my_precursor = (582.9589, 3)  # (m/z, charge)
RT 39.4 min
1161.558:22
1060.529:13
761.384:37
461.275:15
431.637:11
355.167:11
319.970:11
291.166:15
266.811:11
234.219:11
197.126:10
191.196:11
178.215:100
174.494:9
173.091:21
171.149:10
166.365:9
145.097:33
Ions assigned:
a2 145.10
b2 173.09
y3 291.17
b4-18 355.17
y5 461.28
y8 761.38
y10 1060.53
Putative peptide: TAEAGGVTGK(+114.04)GQDGIGSK
Confidence in the match: very likely
Chemical formula: C70H119N23O29
Matched intensity: 40%
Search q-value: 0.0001
Source protein: Poly [ADP-ribose] polymerase 1 (PARP1, P09874)
Position in protein: 88-105
Taxon: Homo sapiens
Measured neutral mass: 1745.855 Da

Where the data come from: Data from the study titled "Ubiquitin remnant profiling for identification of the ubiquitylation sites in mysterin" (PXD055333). Sampled organism(s): Homo sapiens. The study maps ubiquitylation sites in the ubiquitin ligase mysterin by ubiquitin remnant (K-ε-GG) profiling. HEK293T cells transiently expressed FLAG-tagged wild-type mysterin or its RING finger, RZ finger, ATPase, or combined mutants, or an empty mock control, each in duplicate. The sample: strain: HEK293T; material: cells; genotype: mysterin RING finger and ATPase mutant (H4014N/K2426A/K2775A) overexpression; extract: K-ε-GG ubiquitin remnant peptide enrichment. Digestion protease: trypsin. Fragmentation by HCD; spectra measured on Orbitrap Fusion Lumos.